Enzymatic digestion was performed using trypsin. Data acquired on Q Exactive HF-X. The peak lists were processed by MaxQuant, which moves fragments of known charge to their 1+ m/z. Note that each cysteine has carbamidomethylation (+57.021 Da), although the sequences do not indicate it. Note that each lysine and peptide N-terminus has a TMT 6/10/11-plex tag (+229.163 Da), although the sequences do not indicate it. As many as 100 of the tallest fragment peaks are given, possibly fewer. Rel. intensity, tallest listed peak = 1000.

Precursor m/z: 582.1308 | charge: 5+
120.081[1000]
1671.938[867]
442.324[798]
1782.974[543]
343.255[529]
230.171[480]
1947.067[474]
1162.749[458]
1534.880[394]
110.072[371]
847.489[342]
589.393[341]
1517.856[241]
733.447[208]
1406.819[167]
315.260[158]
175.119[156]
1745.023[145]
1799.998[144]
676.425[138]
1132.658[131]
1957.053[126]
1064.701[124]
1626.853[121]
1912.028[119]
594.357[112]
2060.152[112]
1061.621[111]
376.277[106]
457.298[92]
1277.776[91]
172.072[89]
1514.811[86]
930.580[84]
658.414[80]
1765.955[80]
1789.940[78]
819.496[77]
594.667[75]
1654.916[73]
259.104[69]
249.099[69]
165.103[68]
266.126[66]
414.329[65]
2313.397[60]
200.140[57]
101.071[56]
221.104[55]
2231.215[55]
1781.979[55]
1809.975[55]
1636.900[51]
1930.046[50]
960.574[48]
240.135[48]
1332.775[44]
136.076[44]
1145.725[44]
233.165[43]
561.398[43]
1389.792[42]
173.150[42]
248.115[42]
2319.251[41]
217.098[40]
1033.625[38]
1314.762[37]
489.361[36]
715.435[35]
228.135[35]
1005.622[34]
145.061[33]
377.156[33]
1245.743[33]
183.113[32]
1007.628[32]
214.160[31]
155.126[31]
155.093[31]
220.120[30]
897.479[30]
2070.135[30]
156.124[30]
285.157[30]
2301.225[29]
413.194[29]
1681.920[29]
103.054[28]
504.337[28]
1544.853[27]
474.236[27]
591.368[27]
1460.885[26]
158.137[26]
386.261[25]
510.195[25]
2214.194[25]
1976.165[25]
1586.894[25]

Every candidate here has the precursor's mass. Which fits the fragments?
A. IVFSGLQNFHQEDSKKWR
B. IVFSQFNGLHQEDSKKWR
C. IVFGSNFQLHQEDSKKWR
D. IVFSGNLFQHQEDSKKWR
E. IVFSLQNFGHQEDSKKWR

The peptide is IVFSGNLFQHQEDSKKWR (D). Matched fragment ions of the b and y series: 12 for A, 11 for B, 12 for C, 17 for D and 11 for E.

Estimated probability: 99%
Labelled peaks:
101.07,Q immonium
110.07,H immonium
120.08,F immonium
145.06,int(SG)
172.07,int(GN)
175.12,y1
200.14,int(NL-CO)
228.14,int(NL)
230.17,intact tag
259.10,int(SGN)
266.13,int(QH)
285.16,int(GNL)
315.26,a1
343.26,b1
413.19,int(FQH)
414.33,a2
442.32,b2
510.20,int(HQED)
561.40,a3
589.39,b3
658.41,b4-H2O
676.43,b4
715.44,b5-H2O
733.45,b5
819.50,a6
847.49,b6
960.57,b7
1145.73,y5-NH3
1162.75,y5
1277.78,y6
1389.79,y7-NH3
1406.82,y7
1517.86,y8-NH3
1534.88,y8
1654.92,y9-NH3
1671.94,y9
1781.98,y10-H2O
1782.97,y10-NH3
1800.00,y10
1930.05,y11-NH3
1947.07,y11
2060.15,y12
2214.19,y14-NH3
2231.22,y14
2301.23,y15-NH3